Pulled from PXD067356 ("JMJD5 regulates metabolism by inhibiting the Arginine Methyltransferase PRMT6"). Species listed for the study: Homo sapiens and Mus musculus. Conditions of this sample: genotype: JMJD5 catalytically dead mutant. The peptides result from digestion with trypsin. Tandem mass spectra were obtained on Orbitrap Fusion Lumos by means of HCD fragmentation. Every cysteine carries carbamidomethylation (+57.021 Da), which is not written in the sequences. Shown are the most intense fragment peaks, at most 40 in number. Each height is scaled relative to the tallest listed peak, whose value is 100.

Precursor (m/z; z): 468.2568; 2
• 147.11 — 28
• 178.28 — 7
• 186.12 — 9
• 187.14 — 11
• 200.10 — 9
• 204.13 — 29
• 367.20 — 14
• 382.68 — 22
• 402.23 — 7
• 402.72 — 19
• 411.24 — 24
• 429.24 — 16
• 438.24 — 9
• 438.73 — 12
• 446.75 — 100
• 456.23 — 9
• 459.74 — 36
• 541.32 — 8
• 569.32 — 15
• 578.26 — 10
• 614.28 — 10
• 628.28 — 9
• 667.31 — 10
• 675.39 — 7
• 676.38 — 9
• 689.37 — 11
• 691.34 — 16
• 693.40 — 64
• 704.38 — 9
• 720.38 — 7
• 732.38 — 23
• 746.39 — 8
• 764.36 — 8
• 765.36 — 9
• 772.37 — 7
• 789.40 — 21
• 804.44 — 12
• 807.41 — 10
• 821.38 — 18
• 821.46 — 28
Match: [+43.0058]-AQGRIYGK, 90%
Mods: carbamylation on the N-terminus; Monoisotopic mass: 934.4985 Da; Precursor error: +0.6 ppm; Cleavages seen: 6 of 7; Neutral mass: 934.499 Da
Explained peaks: y1 = 147.11, y2-H2O = 186.12, y2 = 204.13, y3 = 367.20, y7-NH3++ = 402.72, y7++ = 411.24, b4 = 456.23, p-NH3++ = 459.74, a5 = 541.32, b5 = 569.32, y6-NH3 = 676.38, y6 = 693.40, a6 = 704.38, b6 = 732.38, b7-NH3 = 772.37, b7 = 789.40, y7-NH3 = 804.44, y7 = 821.46